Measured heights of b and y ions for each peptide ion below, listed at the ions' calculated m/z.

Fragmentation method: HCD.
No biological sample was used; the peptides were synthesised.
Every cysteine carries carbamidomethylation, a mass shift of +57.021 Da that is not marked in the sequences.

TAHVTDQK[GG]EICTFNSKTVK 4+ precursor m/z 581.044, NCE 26
147.11 23 y1
173.09 12 b2
310.15 30 b3
338.70 6 y6++
347.23 11 y3
377.18 5 b7++
409.22 17 b4
498.25 30 b8++
510.27 12 b5
523.61 18 y12+++
542.78 50 y9++
562.36 8 y5
562.77 32 b9++
566.29 19 y13+++
599.32 83 y10++
619.31 8 b10++
625.29 48 b6
638.32 19 y15+++
663.84 100 y11++
671.34 28 y16+++
676.40 38 y6
717.03 43 y17+++
749.85 13 b12++
753.35 28 b7
784.91 27 y12++
823.47 18 y7
924.51 18 y8
956.98 10 y15++
1084.55 12 y9

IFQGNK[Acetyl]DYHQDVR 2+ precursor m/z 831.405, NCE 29
175.12 12 y1
261.16 18 b2
274.19 100 y2
389.22 22 b3
517.27 28 y4
608.79 5 y9++
637.30 26 b10++
654.33 31 y5
701.33 32 y11++
774.86 56 y12++
817.40 32 y6
932.42 38 y7
1102.53 15 y8
1145.54 7 b9
1216.57 16 y9
1273.60 69 b10
1388.62 28 b11
1401.65 21 y11

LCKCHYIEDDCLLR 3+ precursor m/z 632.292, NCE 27
175.12 9 y1
274.12 27 b2
431.69 73 b6++
488.23 55 b7++
552.75 9 b8++
561.32 27 y4
667.78 9 b10++
676.34 9 y5
747.33 27 y11++
791.37 36 y6
811.38 91 y12++
862.37 9 b6
891.39 64 y13++
920.41 100 y7
1033.50 45 y8
1196.56 9 y9

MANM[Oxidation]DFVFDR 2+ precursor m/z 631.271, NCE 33
175.12 72 y1
203.08 34 b2
290.15 26 y2
317.13 30 b3
437.21 100 y3
464.16 6 b4
473.21 14 y7++
530.23 11 y8++
536.28 75 y4
565.75 5 y9++
579.19 6 b5
683.35 85 y5
798.38 96 y6
945.41 27 y7
1059.46 27 y8
1130.49 13 y9